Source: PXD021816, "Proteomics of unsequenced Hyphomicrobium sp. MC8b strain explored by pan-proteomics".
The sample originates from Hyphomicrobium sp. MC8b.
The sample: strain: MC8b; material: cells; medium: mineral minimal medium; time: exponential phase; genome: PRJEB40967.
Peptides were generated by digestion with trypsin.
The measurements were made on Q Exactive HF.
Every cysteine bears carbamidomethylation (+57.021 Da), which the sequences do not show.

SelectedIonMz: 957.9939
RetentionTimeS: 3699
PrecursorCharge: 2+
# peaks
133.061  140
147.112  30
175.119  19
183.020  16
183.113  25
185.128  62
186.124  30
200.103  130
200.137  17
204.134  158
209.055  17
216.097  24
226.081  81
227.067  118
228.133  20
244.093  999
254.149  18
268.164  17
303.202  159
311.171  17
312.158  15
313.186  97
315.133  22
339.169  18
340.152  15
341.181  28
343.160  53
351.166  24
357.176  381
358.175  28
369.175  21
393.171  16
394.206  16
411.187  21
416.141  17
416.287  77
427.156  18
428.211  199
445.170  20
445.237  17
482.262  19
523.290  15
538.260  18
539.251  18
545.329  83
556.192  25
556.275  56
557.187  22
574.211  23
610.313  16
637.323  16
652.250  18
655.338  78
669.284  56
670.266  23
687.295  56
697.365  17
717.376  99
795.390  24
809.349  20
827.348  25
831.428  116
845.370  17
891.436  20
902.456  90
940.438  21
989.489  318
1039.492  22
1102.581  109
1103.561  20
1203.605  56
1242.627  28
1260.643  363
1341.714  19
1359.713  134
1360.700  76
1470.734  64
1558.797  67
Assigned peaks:
* 147.112 = y_1
* 204.134 = y_2
* 303.202 = y_3
* 545.329 = y_5
* 717.376 = y_7
* 831.428 = y_8
* 902.456 = y_9
* 989.489 = y_10
* 1102.581 = y_11
* 1260.643 = y_13
* 1359.713 = y_14
* 1558.797 = y_16
* 244.093 = b_2
* 357.176 = b_3
* 428.211 = b_4
* 556.275 = b_5
* 655.338 = b_6
* 186.124 = y_2-H2O
* 1242.627 = y_13-H2O
* 1470.734 = y_15-NH3
* 226.081 = b_2-H2O
* 227.067 = b_2-NH3
* 339.169 = b_3-H2O
* 340.152 = b_3-NH3
* 411.187 = b_4-NH3
* 538.260 = b_5-H2O
* 539.251 = b_5-NH3
* 637.323 = b_6-H2O
* 795.390 = b_8-H2O
* 216.097 = a_2
* 185.128 = internal IA
* 200.103 = internal AQ
* 200.137 = internal QV-CO
* 228.133 = internal QV
* 313.186 = internal QIA
Call: DQIAQVGTISANGDE[Methyl]VVGK - 55% or other - 45%